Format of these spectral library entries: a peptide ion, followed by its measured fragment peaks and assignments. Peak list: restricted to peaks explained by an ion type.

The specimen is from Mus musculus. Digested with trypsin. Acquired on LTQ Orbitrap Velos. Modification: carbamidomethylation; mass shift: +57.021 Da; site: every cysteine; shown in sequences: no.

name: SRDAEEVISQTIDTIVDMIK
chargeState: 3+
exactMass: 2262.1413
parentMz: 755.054
masses: [101.07, 130.09, 147.11, 187.14, 201.12, 215.14, 216.10, 217.08, 260.20, 299.13, 312.16, 317.15, 328.19, 330.17, 346.14, 391.24, 394.18, 429.23, 506.26, 559.25, 605.33, 660.29, 688.29, 718.42, 759.36, 787.36, 819.46, 872.45, 900.44, 934.49, 969.46, 987.47, 1047.57, 1115.53, 1148.62, 1198.57]
heights: [0.057, 0.083, 0.186, 0.183, 0.061, 0.091, 0.187, 0.068, 0.121, 0.163, 0.175, 0.076, 0.079, 0.194, 0.077, 0.142, 0.053, 0.107, 0.200, 0.163, 0.191, 0.141, 1.000, 0.072, 0.258, 0.894, 0.102, 0.249, 0.321, 0.217, 0.095, 0.099, 0.092, 0.070, 0.073, 0.086]
annotation: ["Q immonium", "y_1-NH3", "y_1", "int TI-CO", "int IS", "int TI", "int SQ", "int DT", "y_2", "int SQT-H2O", "int TID-H2O", "int SQT", "int IVD", "int TID", "int VDM", "y_3", "b_7++", "int EVIS", "y_4", "b_5", "y_5", "a_6", "b_6", "y_6", "a_7", "b_7", "y_7", "a_8", "b_8", "y_8", "b_9-H2O", "b_9", "y_9", "b_10", "y_10", "b_11-H2O"]
Conf.: near certain